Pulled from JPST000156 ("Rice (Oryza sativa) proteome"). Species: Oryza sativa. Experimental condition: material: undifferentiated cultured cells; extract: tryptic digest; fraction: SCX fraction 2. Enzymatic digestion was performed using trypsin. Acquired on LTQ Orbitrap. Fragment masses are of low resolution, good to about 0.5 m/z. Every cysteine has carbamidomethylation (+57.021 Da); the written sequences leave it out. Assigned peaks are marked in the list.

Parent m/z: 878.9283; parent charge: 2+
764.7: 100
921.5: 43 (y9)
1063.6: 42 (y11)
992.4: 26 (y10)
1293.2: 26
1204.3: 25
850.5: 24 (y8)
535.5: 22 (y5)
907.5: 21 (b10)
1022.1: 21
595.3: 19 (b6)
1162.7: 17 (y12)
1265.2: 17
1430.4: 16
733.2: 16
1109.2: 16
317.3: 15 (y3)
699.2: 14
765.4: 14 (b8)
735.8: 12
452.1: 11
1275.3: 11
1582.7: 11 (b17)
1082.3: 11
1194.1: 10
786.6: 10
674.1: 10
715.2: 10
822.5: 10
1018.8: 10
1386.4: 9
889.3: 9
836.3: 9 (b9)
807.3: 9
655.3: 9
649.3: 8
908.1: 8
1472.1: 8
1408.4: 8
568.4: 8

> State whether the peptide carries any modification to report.
No, none to report.

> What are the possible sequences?
1. YASDSAVAAADSLAFAAR (very high)

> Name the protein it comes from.
Acid phosphatase 1 (OSJNBa0090E14.35, Q5Z926), residues 85 to 102.

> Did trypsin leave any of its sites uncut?
None.

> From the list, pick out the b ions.
b6, b8, b9, b10 and b17.

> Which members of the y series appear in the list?
y3, y5, y8, y9, y10, y11 and y12.